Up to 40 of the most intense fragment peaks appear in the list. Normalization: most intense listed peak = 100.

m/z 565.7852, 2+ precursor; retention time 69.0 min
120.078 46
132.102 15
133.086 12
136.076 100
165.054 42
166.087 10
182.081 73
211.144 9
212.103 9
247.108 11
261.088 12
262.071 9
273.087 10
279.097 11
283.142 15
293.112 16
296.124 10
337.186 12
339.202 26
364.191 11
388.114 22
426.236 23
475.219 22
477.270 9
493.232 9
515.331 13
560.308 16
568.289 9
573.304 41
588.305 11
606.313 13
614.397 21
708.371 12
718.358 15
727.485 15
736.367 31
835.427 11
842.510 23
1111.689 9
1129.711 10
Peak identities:
136.076	imm(Y)
182.081	y1
573.304	b5
736.367	b6
339.202	internal PLQ
426.236	b4
718.358	b6-H2O
708.371	a6
835.427	b7
279.097	y2-NH3
296.124	y2
Possible sequences:
- SPLQFYVNY: 99%
Modifications: none
Monoisotopic mass: 1129.5444 Da
Precursor error: +10.1 ppm
Bond coverage: 5 of 8
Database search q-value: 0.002
Protein: Filamin-B (FLNB, O75369)
Protein positions: 1810-1818
Species: Homo sapiens

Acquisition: Species of origin: Homo sapiens. Experimental condition: strain: C1R.B*35:01; material: B-lymphoblastoid cells; genotype: transfected with HLA-B*35:01; treatment: uninfected; extract: HLA class I peptides immunopurified with W6/32 antibody; fraction: pool 7. Enzyme: none (no digestion step). Analysis was carried out on Q Exactive.